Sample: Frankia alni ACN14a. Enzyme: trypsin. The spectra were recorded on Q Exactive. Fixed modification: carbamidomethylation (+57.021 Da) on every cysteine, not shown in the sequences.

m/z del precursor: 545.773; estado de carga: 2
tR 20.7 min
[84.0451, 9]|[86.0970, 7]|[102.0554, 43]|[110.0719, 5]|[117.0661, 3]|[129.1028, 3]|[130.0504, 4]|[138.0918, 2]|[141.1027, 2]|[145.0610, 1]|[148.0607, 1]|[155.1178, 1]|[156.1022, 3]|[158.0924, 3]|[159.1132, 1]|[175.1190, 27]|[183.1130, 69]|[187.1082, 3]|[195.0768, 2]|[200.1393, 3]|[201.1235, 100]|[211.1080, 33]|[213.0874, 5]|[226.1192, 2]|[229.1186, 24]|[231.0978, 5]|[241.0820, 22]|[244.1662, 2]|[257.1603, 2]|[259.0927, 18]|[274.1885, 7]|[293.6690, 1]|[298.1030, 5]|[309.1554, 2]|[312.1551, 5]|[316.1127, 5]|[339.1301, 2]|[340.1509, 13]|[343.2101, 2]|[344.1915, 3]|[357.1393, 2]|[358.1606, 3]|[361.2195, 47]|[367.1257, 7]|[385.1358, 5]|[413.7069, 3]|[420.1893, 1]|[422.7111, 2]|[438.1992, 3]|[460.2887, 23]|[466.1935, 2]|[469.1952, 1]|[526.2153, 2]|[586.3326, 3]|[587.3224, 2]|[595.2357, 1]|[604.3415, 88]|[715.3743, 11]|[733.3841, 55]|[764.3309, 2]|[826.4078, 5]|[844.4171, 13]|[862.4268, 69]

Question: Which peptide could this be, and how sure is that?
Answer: {"EVEEGSVSVR": 0.99}

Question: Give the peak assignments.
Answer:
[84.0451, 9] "imm E-H2O"|[86.0970, 7] "none"|[102.0554, 43] "a(1)"|[110.0719, 5] "none"|[117.0661, 3] "internal GS-CO"|[129.1028, 3] "none"|[130.0504, 4] "none"|[138.0918, 2] "none"|[141.1027, 2] "none"|[145.0610, 1] "internal GS"|[148.0607, 1] "none"|[155.1178, 1] "none"|[156.1022, 3] "none"|[158.0924, 3] "y(1)-NH3"|[159.1132, 1] "internal SV-CO"|[175.1190, 27] "y(1)"|[183.1130, 69] "none"|[187.1082, 3] "internal SV"|[195.0768, 2] "none"|[200.1393, 3] "none"|[201.1235, 100] "a(2)"|[211.1080, 33] "b(2)-H2O"|[213.0874, 5] "none"|[226.1192, 2] "none"|[229.1186, 24] "b(2)"|[231.0978, 5] "internal EE-CO"|[241.0820, 22] "internal EE-H2O"|[244.1662, 2] "none"|[257.1603, 2] "y(2)-NH3"|[259.0927, 18] "internal EE"|[274.1885, 7] "y(2)"|[293.6690, 1] "y(6)-H2O++"|[298.1030, 5] "internal EEG-H2O"|[309.1554, 2] "none"|[312.1551, 5] "none"|[316.1127, 5] "internal EEG"|[339.1301, 2] "none"|[340.1509, 13] "b(3)-H2O"|[343.2101, 2] "y(3)-H2O"|[344.1915, 3] "y(3)-NH3"|[357.1393, 2] "none"|[358.1606, 3] "b(3)"|[361.2195, 47] "y(3)"|[367.1257, 7] "none"|[385.1358, 5] "none"|[413.7069, 3] "none"|[420.1893, 1] "none"|[422.7111, 2] "y(8)-H2O++"|[438.1992, 3] "none"|[460.2887, 23] "y(4)"|[466.1935, 2] "none"|[469.1952, 1] "b(4)-H2O"|[526.2153, 2] "b(5)-H2O"|[586.3326, 3] "y(6)-H2O"|[587.3224, 2] "none"|[595.2357, 1] "none"|[604.3415, 88] "y(6)"|[715.3743, 11] "y(7)-H2O"|[733.3841, 55] "y(7)"|[764.3309, 2] "none"|[826.4078, 5] "none"|[844.4171, 13] "y(8)-H2O"|[862.4268, 69] "y(8)"

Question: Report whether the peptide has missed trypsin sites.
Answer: No missed cleavages.

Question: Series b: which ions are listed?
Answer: b2 and b3.

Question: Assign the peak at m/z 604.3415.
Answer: At m/z 604.3415: y(6), corresponding to the last 6 residues (GSVSVR), charge 1+.

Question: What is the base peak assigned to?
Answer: m/z 201.1235, ion a(2), the first 2 residues (EV), charge 1+, minus CO.